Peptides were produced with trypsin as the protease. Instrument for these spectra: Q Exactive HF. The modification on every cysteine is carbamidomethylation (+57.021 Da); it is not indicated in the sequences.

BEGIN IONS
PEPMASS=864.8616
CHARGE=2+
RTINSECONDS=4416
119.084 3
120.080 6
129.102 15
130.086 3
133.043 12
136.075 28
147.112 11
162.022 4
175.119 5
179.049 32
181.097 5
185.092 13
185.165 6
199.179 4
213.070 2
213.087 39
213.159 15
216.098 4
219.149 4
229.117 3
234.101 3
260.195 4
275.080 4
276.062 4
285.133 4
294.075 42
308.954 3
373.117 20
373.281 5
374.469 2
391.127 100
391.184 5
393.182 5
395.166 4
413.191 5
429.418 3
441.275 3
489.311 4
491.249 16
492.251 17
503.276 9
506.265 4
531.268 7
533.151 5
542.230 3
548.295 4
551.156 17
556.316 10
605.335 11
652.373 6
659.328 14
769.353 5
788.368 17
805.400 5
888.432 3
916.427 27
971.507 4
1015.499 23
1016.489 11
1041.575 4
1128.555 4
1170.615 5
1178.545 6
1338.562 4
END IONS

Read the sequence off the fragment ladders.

In neutral form, the 2+ precursor at m/z 864.8616 has a mass of 1727.709 Da.

Start at 19.018 (water plus a proton) and follow the y series from the C-terminus:
y1 179.049: +160.031 = C(+57.02)
y2 294.075: +115.026 = D
y3 391.127: +97.052 = P
y4 551.156: +160.029 = C(+57.02)
From the last y ion up to MH+: 1177.56 = unidentified residues

b series read N-terminus first; origin at a proton (1.007):
b 531.268: +530.261 = unidentified residues
b 659.328: +128.060 = Q
b 788.368: +129.040 = E
b 916.427: +128.059 = Q
b 1015.499: +99.072 = V
b 1178.545: +163.046 = Y

These singly charged ions give only part of the sequence: [530.261 Da]QEQVYCPDC.

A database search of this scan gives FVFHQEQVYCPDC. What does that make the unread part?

FVFH accounts for the 530.261 gap (calc. 530.264).
Peptide mass: 1727.707 Da (calculated).

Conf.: 99%
Matched peaks:
- 179.05: y1
- 294.08: y2
- 391.13: y3
- 551.16: y4
- 531.27: b4
- 659.33: b5
- 788.37: b6
- 916.43: b7
- 1015.50: b8
- 1178.55: b9
- 276.06: y2-18
- 373.12: y3-18
- 533.15: y4-18
- 219.15: a2
- 503.28: a4
- 888.43: a7
- 185.09: internal PD-28
- 213.09: internal PD
- 285.13: internal FH
- 395.17: internal HQE
- 413.19: internal FHQ
- 542.23: internal FHQE
- 120.08: immonium F
- 133.04: immonium C(cam)
- 136.08: immonium Y
- 1016.49: b8 isotope